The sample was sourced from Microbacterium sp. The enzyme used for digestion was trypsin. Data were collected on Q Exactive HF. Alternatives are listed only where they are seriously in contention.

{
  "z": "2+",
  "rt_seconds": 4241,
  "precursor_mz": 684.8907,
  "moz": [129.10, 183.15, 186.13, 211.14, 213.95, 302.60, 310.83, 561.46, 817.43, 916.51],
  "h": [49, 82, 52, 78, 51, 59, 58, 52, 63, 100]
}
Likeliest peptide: IEPIVLETANAAK
Certainty: low
Measured neutral mass: 1367.767 Da
Matched peaks: y1-H2O (129.10) | y8 (817.43) | y9 (916.51)